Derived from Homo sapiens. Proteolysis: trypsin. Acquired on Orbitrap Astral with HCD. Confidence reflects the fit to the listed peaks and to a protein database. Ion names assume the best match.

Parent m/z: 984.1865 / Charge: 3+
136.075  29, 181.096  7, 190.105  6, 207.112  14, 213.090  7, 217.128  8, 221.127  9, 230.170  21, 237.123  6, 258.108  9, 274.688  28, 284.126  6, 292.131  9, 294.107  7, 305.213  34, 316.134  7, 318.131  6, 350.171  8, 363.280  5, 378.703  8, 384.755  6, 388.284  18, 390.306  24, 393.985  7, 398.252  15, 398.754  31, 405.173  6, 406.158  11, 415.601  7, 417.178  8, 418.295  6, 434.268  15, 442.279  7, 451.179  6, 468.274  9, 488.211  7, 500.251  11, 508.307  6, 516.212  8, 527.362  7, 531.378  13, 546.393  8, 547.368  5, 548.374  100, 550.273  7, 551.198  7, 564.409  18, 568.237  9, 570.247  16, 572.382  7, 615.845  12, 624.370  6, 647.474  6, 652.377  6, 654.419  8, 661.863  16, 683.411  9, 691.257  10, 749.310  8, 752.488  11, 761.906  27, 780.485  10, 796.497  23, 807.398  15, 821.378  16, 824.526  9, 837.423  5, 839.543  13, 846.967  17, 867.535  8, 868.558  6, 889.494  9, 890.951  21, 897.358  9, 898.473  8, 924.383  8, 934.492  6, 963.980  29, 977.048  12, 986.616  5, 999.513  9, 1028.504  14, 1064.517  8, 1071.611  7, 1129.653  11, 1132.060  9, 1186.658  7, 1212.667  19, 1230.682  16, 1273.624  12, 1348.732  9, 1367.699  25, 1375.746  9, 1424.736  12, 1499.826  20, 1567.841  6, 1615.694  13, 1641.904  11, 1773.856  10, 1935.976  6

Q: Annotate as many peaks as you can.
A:
548.374  y2 +PK(tmtpro)
274.688  y2²⁺
824.526  y4 +YI
418.295  b1 +(tmtpro)-L
683.411  b3 +HQ
796.497  b4 +L
398.754  b4²⁺
867.535  b5 +A
434.268  b5²⁺
1230.682  b8 +FDT
615.845  b8²⁺
963.980  b13²⁺
1028.504  b14²⁺ +E
1212.667  b8-H2O
1375.746  b9-H2O
890.951  b12-NH3²⁺
390.306  a1
527.362  a2
839.543  a5
406.158  EFE internal
568.237  YQEF internal
136.075  immonium Y
305.213  whole tag

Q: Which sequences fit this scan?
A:
#1 (tmtpro)-LHQLAFDTYQEFEEAYIPK(tmtpro): 0.99

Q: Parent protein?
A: Somatotropin (GH1, P01241), residues 46 to 64.

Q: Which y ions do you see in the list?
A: y2 and y4.

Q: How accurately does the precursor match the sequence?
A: We calculate m/z 984.1876, so the error is -1.1 ppm.